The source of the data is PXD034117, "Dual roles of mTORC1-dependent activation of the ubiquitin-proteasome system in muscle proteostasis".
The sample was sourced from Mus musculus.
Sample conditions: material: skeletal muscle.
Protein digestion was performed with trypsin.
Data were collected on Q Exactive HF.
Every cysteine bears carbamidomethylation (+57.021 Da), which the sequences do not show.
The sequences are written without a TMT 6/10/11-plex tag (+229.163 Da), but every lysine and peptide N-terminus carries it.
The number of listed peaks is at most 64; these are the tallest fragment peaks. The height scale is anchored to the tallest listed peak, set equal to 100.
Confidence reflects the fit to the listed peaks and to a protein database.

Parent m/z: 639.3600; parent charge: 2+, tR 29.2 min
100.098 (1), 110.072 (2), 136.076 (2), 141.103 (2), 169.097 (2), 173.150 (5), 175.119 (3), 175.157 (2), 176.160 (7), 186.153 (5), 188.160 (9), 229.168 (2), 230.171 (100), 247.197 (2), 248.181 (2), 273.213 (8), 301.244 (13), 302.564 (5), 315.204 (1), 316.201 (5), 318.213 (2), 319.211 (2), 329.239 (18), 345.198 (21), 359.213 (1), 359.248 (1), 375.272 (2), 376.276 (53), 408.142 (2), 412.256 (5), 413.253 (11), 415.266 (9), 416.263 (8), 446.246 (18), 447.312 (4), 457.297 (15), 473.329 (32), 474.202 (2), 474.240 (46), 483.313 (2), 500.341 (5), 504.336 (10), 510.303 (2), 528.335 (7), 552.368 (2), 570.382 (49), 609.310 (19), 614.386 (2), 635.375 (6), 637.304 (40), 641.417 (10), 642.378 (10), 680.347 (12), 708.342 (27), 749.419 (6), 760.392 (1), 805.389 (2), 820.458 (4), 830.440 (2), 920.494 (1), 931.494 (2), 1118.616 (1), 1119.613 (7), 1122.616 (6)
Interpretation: DEYAPPK (0.90)
Molecular formula: C53[13C]8H94N10[15N]2O17; Explained intensity: 66%; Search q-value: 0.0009; Species: Mus musculus; Order not shown by the fragments: none
Assignments:
376.276	y1 +K
473.329	y2 +P
570.382	y3 +P
641.417	y4 +A
345.198	b1 +D
474.240	b2 +E
637.304	b3 +Y
708.342	b4 +A
805.389	b5 +P
359.248	y1-17
552.368	y3-18
446.246	a2
609.310	a3
680.347	a4
141.103	int. AP-28
169.097	int. AP
136.076	imm(Y)
230.171	tag ion
Looks chimeric with: VQANMGAK (2+, m/z 638.88): y2 447.312, b2 457.297, y3 504.336, b3 528.335, y4 635.375, b4 642.378, y5 749.419, y6 820.458, b6 830.440